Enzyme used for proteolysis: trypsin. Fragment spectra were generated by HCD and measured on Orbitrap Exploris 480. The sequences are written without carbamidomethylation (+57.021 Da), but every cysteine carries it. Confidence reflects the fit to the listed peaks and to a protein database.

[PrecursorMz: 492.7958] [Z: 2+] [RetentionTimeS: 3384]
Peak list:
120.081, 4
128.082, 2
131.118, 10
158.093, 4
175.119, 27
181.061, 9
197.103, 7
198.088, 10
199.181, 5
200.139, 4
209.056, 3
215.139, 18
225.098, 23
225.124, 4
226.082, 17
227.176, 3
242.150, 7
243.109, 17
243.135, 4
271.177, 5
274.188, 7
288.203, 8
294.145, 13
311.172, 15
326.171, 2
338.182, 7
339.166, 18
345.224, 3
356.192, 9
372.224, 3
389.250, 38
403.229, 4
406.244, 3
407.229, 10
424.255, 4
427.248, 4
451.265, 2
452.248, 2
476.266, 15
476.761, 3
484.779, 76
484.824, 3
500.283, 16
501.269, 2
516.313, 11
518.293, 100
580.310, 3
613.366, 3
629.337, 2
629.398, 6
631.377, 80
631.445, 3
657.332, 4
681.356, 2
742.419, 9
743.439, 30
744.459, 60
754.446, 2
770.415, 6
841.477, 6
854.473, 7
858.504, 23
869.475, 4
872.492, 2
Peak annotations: 175.119 y1 +R, 274.188 y2 +V, 403.229 y3 +E, 516.313 y4 +L, 629.398 y5 +I, 743.439 y6 +N, 372.224 y6 2+, 242.150 b2 +LQ, 356.192 b3 +N, 158.093 y1-NH3, 854.473 y7-NH3, 427.248 y7-H2O 2+, 225.124 b2-NH3, 338.182 b3-H2O, 339.166 b3-NH3, 451.265 b4-H2O, 452.248 b4-NH3
Top candidate: LQNILEVR
P(correct): 0.99
Formula: C43H77N13O13
Calculated mass: 983.5764 Da
Mass error: +0.7 ppm
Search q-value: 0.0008
Order not shown by the fragments: L1-Q2